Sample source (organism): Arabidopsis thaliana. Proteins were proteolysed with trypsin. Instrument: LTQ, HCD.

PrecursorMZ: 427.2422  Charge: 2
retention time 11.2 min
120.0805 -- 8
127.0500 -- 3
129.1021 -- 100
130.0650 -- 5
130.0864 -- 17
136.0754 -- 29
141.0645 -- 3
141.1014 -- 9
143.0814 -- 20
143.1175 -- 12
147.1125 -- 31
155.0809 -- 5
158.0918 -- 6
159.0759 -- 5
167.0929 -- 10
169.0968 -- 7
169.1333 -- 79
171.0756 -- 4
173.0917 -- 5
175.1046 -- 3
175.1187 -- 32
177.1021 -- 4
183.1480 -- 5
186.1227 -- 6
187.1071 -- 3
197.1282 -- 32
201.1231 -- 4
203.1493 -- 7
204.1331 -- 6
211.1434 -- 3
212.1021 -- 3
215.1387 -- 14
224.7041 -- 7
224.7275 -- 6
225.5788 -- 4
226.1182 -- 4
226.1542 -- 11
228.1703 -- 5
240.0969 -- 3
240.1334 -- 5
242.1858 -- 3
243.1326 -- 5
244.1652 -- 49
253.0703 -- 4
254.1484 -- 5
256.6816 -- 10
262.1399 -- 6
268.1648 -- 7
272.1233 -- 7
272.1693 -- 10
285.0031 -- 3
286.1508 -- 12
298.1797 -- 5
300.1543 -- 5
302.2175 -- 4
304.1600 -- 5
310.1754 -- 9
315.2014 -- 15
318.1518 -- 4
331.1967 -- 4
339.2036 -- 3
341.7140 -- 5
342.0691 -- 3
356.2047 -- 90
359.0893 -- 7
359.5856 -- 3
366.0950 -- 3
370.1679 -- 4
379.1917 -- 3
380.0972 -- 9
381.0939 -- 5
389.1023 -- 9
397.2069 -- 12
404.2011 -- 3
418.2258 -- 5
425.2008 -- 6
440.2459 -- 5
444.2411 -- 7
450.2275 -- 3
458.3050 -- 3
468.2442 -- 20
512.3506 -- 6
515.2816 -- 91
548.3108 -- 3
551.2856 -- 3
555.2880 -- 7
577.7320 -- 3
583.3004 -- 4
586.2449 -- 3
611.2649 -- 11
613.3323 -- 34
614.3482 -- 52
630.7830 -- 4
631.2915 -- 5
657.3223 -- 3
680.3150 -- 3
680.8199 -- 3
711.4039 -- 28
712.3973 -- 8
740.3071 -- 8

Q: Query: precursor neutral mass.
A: The m/z less the proton mass (1.00728), all multiplied by 2, is 852.470 Da.

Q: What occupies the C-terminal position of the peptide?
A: Lysine, written K.

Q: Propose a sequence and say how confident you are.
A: AAPVAEAPK (0.99)

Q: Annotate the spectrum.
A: 129.1021 y1-H2O, 130.0864 y1-NH3, 143.0814 b2, 147.1125 y1, 226.1542 y2-H2O, 240.1334 b3, 244.1652 y2, 268.1648 internal APV, 272.1233 internal AEA, 300.1543 internal VAE, 315.2014 y3, 339.2036 b4, 356.2047 y7++, 397.2069 internal PVAE, 444.2411 y4, 468.2442 internal PVAEA, 515.2816 y5, 614.3482 y6, 711.4039 y7

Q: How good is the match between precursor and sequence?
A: m/z calculated: 427.2425. Resulting error: -0.8 ppm.

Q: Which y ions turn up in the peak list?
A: y1, y2, y3, y4, y5, y6 and y7.

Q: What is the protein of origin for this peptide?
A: Probable elongation factor 1-gamma 2 (At1g57720, Q9FVT2), residues 233 to 241; number of other genes with the same peptide: 3.

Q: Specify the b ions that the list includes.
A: b2, b3 and b4.